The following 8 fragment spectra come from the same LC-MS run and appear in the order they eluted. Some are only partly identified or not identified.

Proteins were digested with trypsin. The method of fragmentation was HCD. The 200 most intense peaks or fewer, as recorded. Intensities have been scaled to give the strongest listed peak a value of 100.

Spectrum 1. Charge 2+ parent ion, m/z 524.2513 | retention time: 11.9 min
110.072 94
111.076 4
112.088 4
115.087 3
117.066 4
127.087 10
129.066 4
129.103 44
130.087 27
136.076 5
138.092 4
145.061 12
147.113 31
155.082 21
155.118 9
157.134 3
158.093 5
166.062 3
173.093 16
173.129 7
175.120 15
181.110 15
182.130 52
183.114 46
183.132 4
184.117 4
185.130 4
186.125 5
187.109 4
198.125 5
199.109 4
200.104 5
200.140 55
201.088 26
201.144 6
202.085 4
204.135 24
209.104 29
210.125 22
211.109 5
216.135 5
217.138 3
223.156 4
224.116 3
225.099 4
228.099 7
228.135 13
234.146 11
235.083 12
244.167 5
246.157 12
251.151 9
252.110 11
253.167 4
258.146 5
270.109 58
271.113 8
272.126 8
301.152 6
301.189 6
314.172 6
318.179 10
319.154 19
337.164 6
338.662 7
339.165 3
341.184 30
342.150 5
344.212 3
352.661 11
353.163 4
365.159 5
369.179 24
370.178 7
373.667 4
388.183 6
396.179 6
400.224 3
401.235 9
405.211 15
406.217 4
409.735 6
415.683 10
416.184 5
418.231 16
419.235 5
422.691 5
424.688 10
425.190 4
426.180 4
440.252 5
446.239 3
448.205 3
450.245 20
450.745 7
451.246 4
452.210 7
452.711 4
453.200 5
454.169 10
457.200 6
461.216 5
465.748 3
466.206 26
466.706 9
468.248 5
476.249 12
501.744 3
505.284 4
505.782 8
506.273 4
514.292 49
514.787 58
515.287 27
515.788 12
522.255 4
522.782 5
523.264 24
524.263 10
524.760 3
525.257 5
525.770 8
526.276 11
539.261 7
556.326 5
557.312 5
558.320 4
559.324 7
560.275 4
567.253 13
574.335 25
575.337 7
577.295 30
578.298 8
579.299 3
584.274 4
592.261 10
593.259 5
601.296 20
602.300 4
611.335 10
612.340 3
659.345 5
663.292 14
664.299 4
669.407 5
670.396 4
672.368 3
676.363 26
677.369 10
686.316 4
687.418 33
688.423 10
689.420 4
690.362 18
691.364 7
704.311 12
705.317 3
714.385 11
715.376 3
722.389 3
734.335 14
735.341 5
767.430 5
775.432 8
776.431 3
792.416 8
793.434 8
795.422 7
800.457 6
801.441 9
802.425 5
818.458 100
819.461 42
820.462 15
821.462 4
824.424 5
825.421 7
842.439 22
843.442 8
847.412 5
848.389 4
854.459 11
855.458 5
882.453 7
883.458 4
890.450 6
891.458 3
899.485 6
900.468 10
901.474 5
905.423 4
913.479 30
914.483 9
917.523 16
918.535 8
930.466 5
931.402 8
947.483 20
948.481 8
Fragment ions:
mz,ion
147.113,y1
204.135,y2
448.205,y4
592.261,y6
663.292,y7
734.335,y8
847.412,y9
201.088,b2
314.172,b3
129.103,y1-H2O
130.087,y1-NH3
186.125,y2-H2O
187.109,y2-NH3
301.152,y3-H2O
173.093,a2
593.259,y6 isotope
664.299,y7 isotope
735.341,y8 isotope
Plausible peptides:
  AEIAAGSEN[+0.9840]GK: 50%

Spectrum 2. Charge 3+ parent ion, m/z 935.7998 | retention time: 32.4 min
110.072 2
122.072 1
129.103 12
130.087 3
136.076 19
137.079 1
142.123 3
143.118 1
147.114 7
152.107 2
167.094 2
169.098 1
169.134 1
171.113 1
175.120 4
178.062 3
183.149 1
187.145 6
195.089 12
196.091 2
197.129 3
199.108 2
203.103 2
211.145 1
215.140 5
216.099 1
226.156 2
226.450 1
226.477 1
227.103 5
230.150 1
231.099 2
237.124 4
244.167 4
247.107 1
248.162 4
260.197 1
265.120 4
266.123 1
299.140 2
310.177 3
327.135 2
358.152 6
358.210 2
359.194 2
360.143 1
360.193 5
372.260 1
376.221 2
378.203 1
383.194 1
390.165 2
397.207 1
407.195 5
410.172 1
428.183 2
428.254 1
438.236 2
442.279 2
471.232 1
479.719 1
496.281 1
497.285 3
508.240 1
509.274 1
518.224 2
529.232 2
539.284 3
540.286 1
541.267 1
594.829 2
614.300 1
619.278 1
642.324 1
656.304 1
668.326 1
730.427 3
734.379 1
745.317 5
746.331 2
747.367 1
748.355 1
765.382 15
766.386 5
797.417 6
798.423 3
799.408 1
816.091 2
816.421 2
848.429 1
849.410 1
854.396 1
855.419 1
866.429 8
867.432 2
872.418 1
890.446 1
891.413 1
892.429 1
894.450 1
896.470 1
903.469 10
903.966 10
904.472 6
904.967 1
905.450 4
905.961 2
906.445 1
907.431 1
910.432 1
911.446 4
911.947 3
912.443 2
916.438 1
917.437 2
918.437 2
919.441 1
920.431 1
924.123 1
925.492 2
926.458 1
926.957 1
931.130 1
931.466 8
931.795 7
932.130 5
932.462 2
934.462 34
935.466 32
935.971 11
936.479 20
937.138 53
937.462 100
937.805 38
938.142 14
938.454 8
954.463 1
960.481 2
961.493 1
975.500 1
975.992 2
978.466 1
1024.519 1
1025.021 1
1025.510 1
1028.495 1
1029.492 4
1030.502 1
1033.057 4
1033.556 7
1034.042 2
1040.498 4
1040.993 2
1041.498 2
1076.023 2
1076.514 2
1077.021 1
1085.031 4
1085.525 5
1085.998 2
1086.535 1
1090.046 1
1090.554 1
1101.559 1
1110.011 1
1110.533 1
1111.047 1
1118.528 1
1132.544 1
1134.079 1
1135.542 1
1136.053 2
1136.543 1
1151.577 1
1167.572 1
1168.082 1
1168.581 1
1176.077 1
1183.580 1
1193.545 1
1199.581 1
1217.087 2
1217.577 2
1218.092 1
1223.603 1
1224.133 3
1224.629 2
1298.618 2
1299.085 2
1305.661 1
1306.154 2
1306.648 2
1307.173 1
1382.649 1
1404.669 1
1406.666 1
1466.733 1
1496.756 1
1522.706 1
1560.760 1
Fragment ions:
mz,ion
175.120,y1
442.279,y4
797.417,y7
925.492,y8
1183.580,y10
1466.733,y13
911.446,y16++
975.500,y17++
1025.021,y18++
231.099,b2
360.143,b3
855.419,b8
1522.706,b14
854.396,y15-NH3++
203.103,a2
935.466,precursor+++
798.423,y7 isotope
911.947,y16++ isotope
912.443,y16++ 2nd isotope
Plausible peptides:
  TEEPAVEVKPEEPSVEEKPEEPAVR picked at isotope +1: 75%

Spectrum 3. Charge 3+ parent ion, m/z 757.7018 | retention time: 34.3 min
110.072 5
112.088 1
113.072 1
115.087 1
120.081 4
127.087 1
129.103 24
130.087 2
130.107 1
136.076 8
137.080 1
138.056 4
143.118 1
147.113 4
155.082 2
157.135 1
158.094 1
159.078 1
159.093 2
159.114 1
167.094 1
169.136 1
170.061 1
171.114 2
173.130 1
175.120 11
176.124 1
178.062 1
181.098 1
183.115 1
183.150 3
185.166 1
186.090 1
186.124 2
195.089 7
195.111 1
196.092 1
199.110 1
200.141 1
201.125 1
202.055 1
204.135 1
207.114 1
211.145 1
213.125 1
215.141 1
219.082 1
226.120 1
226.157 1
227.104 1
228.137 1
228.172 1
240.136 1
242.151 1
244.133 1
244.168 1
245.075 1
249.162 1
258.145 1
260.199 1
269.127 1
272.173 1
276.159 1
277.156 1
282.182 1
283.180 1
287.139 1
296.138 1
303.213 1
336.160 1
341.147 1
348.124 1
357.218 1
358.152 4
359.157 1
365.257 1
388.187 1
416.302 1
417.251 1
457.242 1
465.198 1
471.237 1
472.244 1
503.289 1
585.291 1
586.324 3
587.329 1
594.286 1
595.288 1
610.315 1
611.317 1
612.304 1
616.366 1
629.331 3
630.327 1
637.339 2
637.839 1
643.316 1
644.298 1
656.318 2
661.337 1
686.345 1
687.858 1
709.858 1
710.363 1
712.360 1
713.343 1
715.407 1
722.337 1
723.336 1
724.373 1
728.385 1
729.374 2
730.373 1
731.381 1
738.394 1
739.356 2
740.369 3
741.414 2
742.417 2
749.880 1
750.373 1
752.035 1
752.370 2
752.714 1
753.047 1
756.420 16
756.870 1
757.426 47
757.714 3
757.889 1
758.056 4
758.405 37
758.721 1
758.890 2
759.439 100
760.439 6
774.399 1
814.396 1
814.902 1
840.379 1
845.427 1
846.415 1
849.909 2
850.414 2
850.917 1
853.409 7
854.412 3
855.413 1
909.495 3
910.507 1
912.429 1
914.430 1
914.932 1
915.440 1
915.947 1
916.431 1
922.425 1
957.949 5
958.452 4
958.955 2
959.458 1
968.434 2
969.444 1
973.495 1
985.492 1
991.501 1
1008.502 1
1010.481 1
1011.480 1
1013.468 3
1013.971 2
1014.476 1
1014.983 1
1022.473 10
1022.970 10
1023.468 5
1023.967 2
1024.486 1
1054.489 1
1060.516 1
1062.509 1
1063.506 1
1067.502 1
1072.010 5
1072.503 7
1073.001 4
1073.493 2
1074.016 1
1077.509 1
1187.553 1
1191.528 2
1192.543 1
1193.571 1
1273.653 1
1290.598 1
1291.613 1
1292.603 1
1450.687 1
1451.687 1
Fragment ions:
mz,ion
175.120,y1
417.251,y3
853.409,y7
968.434,y8
1067.502,y9
612.304,y10++
749.880,y12++
814.396,y13++
849.909,y14++
914.430,y15++
957.949,y16++
1022.473,y17++
1072.010,y18++
228.172,b2
357.218,b3
709.858,b12++
158.094,y1-NH3
287.139,y2-NH3
1013.468,y17-H2O++
211.145,b2-NH3
594.286,b10-NH3++
752.035,precursor-NH3+++
112.088,imm. R-NH3
120.081,imm. F
136.076,imm. Y
137.080,imm. Y isotope
176.124,y1 isotope
710.363,b12++ isotope
752.370,precursor-NH3+++ isotope
814.902,y13++ isotope
850.414,y14++ isotope
850.917,y14++ 2nd isotope
854.412,y7 isotope
855.413,y7 2nd isotope
914.932,y15++ isotope
915.440,y15++ 2nd isotope
915.947,y15++ 3rd isotope
958.452,y16++ isotope
958.955,y16++ 2nd isotope
959.458,y16++ 3rd isotope
969.444,y8 isotope
1013.971,y17-H2O++ isotope
1014.476,y17-H2O++ 2nd isotope
1014.983,y17-H2O++ 3rd isotope
1022.970,y17++ isotope
1023.468,y17++ 2nd isotope
1023.967,y17++ 3rd isotope
1072.503,y18++ isotope
1073.001,y18++ 2nd isotope
Plausible peptides:
  KVESEAEQFRVN[+0.9840]GYSEIER: 98%
PTMs: deamidation on N12; Matched intensity: 24%; Cleavages seen: 13 of 18

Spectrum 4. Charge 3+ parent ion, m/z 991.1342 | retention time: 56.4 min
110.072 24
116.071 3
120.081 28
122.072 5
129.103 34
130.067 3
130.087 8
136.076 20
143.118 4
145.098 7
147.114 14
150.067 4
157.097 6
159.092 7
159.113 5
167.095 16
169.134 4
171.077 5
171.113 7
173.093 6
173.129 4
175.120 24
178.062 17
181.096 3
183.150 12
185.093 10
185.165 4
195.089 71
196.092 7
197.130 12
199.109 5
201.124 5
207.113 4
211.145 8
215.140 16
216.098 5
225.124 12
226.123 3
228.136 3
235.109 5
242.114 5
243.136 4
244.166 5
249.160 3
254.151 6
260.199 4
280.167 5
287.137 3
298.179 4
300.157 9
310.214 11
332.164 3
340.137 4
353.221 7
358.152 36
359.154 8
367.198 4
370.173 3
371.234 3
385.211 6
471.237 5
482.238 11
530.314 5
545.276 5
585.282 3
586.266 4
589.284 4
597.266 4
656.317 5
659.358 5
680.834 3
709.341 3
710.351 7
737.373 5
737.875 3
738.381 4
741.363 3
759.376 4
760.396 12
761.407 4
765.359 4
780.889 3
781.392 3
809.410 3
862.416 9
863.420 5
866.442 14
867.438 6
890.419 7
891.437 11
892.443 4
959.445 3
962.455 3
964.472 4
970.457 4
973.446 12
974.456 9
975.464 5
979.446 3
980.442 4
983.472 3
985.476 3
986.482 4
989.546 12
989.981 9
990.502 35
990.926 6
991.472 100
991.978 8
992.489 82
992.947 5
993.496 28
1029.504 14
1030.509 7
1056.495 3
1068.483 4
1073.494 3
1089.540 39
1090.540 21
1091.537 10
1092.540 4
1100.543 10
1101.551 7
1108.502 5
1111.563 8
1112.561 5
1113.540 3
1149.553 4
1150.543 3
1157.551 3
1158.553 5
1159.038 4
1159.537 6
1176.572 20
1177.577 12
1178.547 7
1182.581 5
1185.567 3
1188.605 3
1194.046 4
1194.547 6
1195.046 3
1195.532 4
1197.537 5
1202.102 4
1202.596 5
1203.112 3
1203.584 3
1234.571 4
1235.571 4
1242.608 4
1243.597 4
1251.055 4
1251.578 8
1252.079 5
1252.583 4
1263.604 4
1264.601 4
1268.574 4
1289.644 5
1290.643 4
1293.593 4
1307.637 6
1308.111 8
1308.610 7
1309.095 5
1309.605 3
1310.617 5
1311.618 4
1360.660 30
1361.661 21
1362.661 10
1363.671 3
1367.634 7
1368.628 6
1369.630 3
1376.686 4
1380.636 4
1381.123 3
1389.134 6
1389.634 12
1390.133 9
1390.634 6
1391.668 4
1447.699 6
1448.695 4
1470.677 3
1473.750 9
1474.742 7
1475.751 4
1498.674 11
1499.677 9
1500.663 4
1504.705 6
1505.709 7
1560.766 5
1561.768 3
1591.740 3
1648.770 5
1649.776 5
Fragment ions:
mz,ion
175.120,y1
530.314,y5
659.358,y6
760.396,y7
891.437,y8
1089.540,y10
545.276,y10++
1176.572,y11
1289.644,y12
1376.686,y13
1473.750,y14
737.373,y14++
1068.483,b10
1197.537,b11
1310.617,b12
1367.634,b13
1498.674,b14
1158.553,y11-H2O
1159.537,y11-NH3
171.077,b2-H2O
242.114,b3-H2O
1293.593,b12-NH3
1470.677,a14
985.476,precursor-NH3+++
280.167,internal PSL-H2O
298.179,internal PSL
300.157,internal EIG
385.211,internal PSLS
110.072,imm. H
120.081,imm. F
737.875,y14++ isotope
738.381,y14++ 2nd isotope
892.443,y8 isotope
1090.540,y10 isotope
1091.537,y10 2nd isotope
1092.540,y10 3rd isotope
1177.577,y11 isotope
1290.643,y12 isotope
1311.618,b12 isotope
1368.628,b13 isotope
1369.630,b13 2nd isotope
1474.742,y14 isotope
1475.751,y14 2nd isotope
1499.677,b14 isotope
Plausible peptides:
  STASDFPPHQEIGMPSLSPTMTEGNIAR: 90%
PTMs: none; Matched intensity: 23%; Cleavages seen: 14 of 27

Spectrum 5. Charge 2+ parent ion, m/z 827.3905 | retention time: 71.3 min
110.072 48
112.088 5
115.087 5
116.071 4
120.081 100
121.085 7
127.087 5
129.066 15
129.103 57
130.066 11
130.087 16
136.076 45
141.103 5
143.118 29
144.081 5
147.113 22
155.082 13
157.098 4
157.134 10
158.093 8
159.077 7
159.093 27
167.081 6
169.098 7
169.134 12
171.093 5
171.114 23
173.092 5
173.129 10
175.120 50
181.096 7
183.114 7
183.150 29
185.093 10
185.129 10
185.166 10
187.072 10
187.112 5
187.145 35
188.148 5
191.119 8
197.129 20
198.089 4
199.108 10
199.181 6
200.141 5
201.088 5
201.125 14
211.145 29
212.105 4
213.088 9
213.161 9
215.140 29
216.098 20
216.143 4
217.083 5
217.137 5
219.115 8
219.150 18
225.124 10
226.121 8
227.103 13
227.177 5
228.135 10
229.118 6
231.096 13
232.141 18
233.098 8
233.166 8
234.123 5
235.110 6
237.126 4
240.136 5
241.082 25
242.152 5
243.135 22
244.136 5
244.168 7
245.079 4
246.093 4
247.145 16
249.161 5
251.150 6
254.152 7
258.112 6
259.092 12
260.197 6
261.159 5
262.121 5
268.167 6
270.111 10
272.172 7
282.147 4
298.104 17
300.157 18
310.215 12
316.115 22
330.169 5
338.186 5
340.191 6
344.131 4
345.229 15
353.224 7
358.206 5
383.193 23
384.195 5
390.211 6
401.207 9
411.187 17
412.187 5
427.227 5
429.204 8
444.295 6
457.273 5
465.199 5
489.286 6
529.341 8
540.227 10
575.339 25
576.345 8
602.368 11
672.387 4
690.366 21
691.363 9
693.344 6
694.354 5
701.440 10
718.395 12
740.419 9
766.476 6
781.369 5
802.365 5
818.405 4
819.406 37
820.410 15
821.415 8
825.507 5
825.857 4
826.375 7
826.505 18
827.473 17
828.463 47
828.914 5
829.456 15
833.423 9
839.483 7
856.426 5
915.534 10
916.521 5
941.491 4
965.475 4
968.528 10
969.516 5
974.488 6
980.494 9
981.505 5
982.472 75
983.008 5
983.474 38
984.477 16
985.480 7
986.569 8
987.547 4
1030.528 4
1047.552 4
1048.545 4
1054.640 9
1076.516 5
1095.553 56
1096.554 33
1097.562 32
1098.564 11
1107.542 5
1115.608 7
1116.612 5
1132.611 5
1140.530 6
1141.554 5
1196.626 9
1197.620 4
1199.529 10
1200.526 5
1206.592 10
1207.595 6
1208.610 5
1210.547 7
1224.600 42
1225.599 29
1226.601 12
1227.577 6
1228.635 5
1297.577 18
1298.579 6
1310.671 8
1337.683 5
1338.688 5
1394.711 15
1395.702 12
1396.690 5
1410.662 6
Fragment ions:
mz,ion
175.120,y1
232.141,y2
345.229,y3
444.295,y4
575.339,y5
690.366,y6
819.406,y7
982.472,y8
1095.553,y9
1224.600,y10
1337.683,y11
1394.711,y12
259.092,b2
316.115,b3
429.204,b4
158.093,y1-NH3
401.207,y7-H2O++
1206.592,y10-H2O
241.082,b2-H2O
298.104,b3-H2O
411.187,b4-H2O
540.227,b5-H2O
231.096,a2
282.147,internal EGL-H2O
300.157,internal EGL
112.088,imm. R-NH3
136.076,imm. Y
412.187,b4-H2O isotope
576.345,y5 isotope
820.410,y7 isotope
821.415,y7 2nd isotope
983.474,y8 isotope
984.477,y8 2nd isotope
985.480,y8 3rd isotope
1096.554,y9 isotope
1097.562,y9 2nd isotope
1098.564,y9 3rd isotope
1207.595,y10-H2O isotope
1225.599,y10 isotope
1226.601,y10 2nd isotope
1338.688,y11 isotope
Plausible peptides:
  EEGLELYEDMVLGR picked at isotope +1: 90%
PTMs: none; Matched intensity: 34%; Cleavages seen: 12 of 13

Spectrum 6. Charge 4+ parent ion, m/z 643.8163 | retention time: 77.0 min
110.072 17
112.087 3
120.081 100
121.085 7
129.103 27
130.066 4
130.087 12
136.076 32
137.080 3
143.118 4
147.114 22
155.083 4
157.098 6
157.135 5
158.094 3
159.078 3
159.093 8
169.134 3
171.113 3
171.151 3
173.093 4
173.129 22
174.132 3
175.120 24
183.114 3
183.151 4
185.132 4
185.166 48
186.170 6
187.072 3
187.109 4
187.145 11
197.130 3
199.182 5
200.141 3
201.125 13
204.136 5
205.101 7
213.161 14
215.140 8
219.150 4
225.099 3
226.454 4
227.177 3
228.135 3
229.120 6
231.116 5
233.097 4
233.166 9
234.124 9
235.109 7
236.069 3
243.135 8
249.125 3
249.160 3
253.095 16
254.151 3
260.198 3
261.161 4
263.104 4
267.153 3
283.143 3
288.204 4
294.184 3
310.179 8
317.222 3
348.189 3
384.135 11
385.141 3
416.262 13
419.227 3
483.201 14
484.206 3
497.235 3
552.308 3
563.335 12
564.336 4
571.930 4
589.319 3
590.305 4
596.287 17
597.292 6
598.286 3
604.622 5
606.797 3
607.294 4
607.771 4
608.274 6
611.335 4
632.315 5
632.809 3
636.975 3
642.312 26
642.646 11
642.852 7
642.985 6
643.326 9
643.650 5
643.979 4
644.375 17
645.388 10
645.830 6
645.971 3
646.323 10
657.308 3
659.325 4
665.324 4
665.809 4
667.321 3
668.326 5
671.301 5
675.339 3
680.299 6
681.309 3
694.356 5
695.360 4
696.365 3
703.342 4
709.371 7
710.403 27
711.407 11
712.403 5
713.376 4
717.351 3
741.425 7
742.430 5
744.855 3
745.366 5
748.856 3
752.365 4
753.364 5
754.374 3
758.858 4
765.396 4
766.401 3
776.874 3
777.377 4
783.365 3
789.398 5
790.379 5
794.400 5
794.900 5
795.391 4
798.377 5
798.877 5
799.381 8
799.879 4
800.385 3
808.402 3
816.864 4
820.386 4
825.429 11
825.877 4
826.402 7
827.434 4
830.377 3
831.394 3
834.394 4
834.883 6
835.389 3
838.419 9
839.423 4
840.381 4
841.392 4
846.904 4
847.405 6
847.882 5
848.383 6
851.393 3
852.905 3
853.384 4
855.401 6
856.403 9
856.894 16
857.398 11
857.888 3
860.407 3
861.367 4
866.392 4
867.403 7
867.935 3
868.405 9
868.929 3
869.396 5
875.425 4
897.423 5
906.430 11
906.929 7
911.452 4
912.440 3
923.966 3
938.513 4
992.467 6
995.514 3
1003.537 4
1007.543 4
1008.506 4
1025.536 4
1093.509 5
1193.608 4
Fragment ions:
mz,ion
147.114,y1
310.179,y2
552.308,y4
667.321,y5
798.377,y6
855.401,y7
992.467,y8
1093.509,y9
632.315,y11++
703.342,y13++
744.855,y14++
794.400,y15++
867.935,y16++
253.095,b2
384.135,b3
483.201,b4
596.287,b5
709.371,b6
838.419,b7
717.351,b20+++
129.103,y1-H2O
130.087,y1-NH3
659.325,y12-NH3++
233.097,b4-H2O++
820.386,b7-H2O
646.323,b12-H2O++
225.099,a2
254.151,internal VT[-18.0106]A
283.143,internal T[-18.0106]AAG
110.072,imm. H
120.081,imm. F
136.076,imm. Y
121.085,imm. F isotope
137.080,imm. Y isotope
385.141,b3 isotope
484.206,b4 isotope
597.292,b5 isotope
794.900,y15++ isotope
839.423,b7 isotope
Plausible peptides:
  DHMVLLEFVT[-18.0106]AAGITHGMDELYK: 85%
PTMs: dehydration on T10; Matched intensity: 30%; Cleavages seen: 19 of 22; Protein match: Green fluorescent protein (GFP, P42212)

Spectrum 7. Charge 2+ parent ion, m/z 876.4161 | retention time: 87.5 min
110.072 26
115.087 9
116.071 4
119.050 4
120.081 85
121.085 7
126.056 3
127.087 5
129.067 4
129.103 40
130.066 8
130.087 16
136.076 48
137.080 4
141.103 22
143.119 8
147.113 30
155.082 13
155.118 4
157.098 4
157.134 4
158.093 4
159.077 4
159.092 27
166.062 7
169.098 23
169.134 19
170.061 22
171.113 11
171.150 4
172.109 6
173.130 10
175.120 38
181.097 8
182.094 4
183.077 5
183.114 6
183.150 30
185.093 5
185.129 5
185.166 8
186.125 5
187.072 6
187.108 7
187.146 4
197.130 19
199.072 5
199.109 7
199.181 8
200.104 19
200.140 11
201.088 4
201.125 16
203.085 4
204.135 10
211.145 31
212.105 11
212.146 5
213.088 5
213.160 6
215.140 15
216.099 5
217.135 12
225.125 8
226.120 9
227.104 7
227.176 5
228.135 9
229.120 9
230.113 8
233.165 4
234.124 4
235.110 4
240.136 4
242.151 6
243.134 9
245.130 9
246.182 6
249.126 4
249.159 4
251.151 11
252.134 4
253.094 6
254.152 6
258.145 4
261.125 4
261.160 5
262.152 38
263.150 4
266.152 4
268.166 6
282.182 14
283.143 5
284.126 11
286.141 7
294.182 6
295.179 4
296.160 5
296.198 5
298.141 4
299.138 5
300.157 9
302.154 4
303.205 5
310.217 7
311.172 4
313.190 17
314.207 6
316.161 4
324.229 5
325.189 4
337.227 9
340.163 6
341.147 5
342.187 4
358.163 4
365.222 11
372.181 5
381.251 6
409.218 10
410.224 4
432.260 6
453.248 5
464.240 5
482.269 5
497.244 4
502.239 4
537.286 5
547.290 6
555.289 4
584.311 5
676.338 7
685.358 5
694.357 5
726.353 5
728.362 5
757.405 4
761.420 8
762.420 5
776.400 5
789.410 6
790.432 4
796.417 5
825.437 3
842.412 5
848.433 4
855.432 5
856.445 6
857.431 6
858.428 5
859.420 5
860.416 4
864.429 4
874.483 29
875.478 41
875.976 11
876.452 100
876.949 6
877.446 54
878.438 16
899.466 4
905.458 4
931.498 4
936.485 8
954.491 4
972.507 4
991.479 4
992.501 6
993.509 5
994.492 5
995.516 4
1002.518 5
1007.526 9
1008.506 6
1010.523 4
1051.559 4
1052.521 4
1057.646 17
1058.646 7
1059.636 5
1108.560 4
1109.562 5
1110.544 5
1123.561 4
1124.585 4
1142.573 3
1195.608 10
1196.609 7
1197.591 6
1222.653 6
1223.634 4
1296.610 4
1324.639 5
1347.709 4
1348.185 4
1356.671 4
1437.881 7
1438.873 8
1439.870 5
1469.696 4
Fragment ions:
mz,ion
147.113,y1
246.182,y2
432.260,y3
547.290,y4
676.338,y5
789.410,y6
936.485,y7
1007.526,y8
1108.560,y9
1195.608,y10
1324.639,y11
169.098,b2
284.126,b3
341.147,b4
129.103,y1-H2O
130.087,y1-NH3
141.103,a2
358.163,internal IED
120.081,imm. F
159.092,imm. W
121.085,imm. F isotope
1109.562,y9 isotope
1196.609,y10 isotope
Plausible peptides:
  PADGSESTAFIEDWVK: 90%
PTMs: none; Matched intensity: 19%; Cleavages seen: 14 of 15

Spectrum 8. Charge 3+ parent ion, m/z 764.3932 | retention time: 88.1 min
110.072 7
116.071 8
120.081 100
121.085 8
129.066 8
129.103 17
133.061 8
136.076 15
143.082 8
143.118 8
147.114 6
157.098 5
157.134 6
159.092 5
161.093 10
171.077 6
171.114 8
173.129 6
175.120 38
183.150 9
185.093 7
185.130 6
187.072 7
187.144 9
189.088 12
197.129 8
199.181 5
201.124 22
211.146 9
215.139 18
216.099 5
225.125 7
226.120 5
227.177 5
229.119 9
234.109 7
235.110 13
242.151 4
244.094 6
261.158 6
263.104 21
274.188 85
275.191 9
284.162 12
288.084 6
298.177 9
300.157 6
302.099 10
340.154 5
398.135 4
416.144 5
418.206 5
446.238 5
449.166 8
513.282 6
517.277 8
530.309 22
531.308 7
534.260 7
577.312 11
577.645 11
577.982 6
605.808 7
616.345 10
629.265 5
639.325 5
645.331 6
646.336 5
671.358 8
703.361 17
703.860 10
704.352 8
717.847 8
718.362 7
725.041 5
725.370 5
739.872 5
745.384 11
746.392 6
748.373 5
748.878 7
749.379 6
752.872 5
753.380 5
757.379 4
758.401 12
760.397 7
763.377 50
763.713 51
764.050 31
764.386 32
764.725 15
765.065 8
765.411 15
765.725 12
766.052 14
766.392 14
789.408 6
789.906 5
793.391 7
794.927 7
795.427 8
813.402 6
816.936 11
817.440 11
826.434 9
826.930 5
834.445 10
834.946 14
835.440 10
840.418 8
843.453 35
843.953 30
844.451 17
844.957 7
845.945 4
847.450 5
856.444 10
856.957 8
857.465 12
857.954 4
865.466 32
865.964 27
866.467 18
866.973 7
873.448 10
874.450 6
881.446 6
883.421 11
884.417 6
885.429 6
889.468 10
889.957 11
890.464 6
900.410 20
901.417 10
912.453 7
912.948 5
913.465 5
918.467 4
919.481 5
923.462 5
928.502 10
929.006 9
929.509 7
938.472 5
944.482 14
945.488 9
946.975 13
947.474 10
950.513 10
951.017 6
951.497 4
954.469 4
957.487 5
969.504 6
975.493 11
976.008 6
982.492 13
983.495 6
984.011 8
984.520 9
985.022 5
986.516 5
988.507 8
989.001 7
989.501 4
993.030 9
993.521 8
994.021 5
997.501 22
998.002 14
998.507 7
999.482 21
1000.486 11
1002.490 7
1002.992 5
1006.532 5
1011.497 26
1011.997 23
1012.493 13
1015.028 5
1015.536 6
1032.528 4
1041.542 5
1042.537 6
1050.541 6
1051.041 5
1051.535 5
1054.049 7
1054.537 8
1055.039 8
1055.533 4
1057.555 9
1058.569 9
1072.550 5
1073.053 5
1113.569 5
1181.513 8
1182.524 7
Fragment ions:
mz,ion
175.120,y1
530.309,y4
645.331,y5
758.401,y6
816.936,y14++
865.466,y15++
950.513,y17++
1015.028,y18++
1072.550,y19++
263.104,b2
449.166,b4
513.282,y4-NH3
703.361,y12-NH3++
856.444,y15-H2O++
856.957,y15-NH3++
1006.532,y18-NH3++
235.110,a2
300.157,internal EGL
302.099,internal DEG
120.081,imm. F
121.085,imm. F isotope
531.308,y4 isotope
646.336,y5 isotope
703.860,y12-NH3++ isotope
817.440,y14++ isotope
857.465,y15-NH3++ isotope
865.964,y15++ isotope
866.467,y15++ 2nd isotope
866.973,y15++ 3rd isotope
951.017,y17++ isotope
1015.536,y18++ isotope
1073.053,y19++ isotope
Plausible peptides:
  FDEGLPPILTALEVLDNQIR + a potassium ion in place of a proton (+37.956 Da) (site open): 40%